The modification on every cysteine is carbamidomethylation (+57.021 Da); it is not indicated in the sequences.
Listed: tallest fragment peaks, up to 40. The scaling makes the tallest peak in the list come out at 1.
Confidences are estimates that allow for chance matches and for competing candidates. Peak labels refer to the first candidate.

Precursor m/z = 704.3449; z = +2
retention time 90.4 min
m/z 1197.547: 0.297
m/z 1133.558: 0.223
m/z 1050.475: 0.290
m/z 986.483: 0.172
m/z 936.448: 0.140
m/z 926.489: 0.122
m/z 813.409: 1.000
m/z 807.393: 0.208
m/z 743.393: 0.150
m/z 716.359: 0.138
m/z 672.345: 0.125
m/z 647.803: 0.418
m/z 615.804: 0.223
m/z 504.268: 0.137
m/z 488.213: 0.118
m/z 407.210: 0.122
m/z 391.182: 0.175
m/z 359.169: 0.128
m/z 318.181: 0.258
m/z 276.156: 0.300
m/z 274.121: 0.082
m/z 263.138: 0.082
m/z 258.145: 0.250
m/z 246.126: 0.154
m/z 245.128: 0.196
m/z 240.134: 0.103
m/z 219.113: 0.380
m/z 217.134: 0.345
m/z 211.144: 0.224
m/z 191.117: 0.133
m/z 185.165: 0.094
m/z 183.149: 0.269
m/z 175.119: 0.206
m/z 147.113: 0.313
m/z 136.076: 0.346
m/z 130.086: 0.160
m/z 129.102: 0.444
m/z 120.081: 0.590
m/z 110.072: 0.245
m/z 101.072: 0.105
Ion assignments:
m/z 147.113: y1
m/z 276.156: y2
m/z 391.182: y3
m/z 504.268: y4
m/z 807.393: y7
m/z 1050.475: y9
m/z 1197.547: y10
m/z 647.803: y11++
m/z 211.144: b2
m/z 129.102: y1-H2O
m/z 130.086: y1-NH3
m/z 258.145: y2-H2O
m/z 743.393: y7-CH4SO
m/z 986.483: y9-CH4SO
m/z 615.804: y11-CH4SO++
m/z 183.149: a2
m/z 672.345: p-CH4SO++
m/z 359.169: int. PFN
m/z 488.213: int. PFNE
m/z 120.081: immonium F
Interpretation: LPFNEGM[+15.9949]VLDEK 0.99
Modifications: oxidation on M7
Precursor mass error: +0.1 ppm
Protein: ATP-binding cassette sub-family B member 10, mitochondrial (Abcb10, Q9JI39)
Order taken from the database: N4-E5, G6-V8

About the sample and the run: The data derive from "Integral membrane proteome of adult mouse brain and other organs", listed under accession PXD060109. The material is from Mus musculus. Experimental condition: genotype: wild type; material: spleen; extract: integral membrane fraction (carbonate-extracted); time: adult. The protease used was trypsin.